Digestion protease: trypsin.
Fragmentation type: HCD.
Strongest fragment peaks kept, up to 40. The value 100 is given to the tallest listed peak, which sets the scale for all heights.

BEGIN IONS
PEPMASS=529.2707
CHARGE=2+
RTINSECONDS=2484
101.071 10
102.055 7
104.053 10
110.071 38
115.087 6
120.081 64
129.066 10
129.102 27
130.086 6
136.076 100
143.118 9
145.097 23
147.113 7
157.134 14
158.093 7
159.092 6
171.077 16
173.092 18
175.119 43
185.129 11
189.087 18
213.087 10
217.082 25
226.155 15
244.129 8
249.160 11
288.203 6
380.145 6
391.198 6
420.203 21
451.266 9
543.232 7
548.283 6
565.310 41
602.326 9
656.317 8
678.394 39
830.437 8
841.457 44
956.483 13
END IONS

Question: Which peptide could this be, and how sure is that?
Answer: TDYLNYLR
Confidence: 99%
Next best: n/a

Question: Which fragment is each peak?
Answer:
- imm Y, 136.076
- y1-NH3+, 158.093
- y1+, 175.119
- a2+, 189.087
- b2+, 217.082
- y2+, 288.203
- b3+, 380.145
- int. YLN, 391.198
- y3+, 451.266
- y4-NH3+, 548.283
- y4+, 565.310
- y5+, 678.394
- y6+, 841.457
- y7+, 956.483

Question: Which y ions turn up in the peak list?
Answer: y1, y2, y3, y4, y5, y6 and y7.